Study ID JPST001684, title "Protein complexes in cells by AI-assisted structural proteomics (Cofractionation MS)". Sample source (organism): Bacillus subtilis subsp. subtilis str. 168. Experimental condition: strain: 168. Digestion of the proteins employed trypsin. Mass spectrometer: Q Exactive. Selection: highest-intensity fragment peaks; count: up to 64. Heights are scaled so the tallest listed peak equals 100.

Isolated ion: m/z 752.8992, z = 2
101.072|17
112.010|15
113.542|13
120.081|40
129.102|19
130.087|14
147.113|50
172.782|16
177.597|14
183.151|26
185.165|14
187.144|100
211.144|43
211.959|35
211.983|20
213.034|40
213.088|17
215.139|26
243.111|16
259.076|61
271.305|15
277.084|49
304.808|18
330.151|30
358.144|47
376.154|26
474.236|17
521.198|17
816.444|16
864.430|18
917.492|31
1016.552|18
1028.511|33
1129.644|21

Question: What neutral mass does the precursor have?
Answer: M = (m/z − 1.00728) × 2 = 1503.784 Da.

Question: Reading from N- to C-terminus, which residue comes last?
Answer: Lysine, i.e. K.

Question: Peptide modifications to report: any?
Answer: Yes. Modification entry: oxidation on M2.

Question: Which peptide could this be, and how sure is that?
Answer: EM[+15.9949]VIVTDDQVVIK (99%)

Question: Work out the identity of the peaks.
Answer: 259.076 b2-H2O, 147.113 y1, 277.084 b2, 358.144 b3-H2O, 917.492 y8, 376.154 b3, 1129.644 y10, 129.102 y1-H2O, 1016.552 y9, 213.088 b2-CH4SO, 101.072 immonium Q, 816.444 y7, 130.087 y1-NH3